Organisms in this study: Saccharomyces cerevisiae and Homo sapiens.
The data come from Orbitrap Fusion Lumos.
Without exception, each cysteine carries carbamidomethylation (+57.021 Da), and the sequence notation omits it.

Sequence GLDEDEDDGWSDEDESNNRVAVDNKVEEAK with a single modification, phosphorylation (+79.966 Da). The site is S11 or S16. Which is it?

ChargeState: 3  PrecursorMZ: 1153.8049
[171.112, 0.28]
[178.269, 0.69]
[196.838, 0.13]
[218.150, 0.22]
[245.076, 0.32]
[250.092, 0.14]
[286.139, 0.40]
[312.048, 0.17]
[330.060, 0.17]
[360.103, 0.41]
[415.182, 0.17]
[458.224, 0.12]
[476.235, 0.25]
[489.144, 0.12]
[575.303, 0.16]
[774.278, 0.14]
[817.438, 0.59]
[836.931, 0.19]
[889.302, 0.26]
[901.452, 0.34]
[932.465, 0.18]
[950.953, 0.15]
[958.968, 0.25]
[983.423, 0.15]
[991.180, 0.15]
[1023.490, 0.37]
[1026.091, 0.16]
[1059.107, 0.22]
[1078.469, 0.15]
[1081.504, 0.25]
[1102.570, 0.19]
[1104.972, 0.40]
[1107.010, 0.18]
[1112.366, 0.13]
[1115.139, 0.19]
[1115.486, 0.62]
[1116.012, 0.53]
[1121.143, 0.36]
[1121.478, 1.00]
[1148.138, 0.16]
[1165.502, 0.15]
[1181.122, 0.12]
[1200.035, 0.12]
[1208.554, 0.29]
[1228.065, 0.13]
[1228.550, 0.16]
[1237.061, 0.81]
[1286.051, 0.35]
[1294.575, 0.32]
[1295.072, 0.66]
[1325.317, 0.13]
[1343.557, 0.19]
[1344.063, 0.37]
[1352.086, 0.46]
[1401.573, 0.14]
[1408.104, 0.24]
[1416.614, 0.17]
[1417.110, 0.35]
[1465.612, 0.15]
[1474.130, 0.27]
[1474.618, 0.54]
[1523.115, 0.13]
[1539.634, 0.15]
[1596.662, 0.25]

The site is S11, that is, GLDEDEDDGWS(ph)DEDESNNRVAVDNKVEEAK. The signal assigned to y16(2+) at 901.452, y17(2+) at 958.968 and y18(2+) at 1023.490 is compatible with S11 and not with S16.

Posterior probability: 99%
Labelled peaks:
mz,ion
218.150,y2
476.235,y4
575.303,y5
817.438,y7
932.465,y8
1102.570,y10
836.931,y15(2+)
901.452,y16(2+)
958.968,y17(2+)
1023.490,y18(2+)
1286.051,y22(2+)
1343.557,y23(2+)
1465.612,y25(2+)
1523.115,y26(2+)
171.112,b2
286.139,b3
415.182,b4
774.278,b7
889.302,b8
458.224,y4-H2O
1208.554,y21-H3PO4(2+)
1237.061,y22-H3PO4(2+)
1294.575,y23-H3PO4(2+)
1352.086,y24-H3PO4(2+)
1416.614,y25-H3PO4(2+)
1474.130,y26-H3PO4(2+)
1121.143,precursor-H3PO4(3+)
245.076,int DE
360.103,int DED
489.144,int DEDE
1121.478,precursor-H3PO4(3+) isotope
1295.072,y23-H3PO4(2+) isotope
1344.063,y23(2+) isotope
1417.110,y25-H3PO4(2+) isotope
1474.618,y26-H3PO4(2+) isotope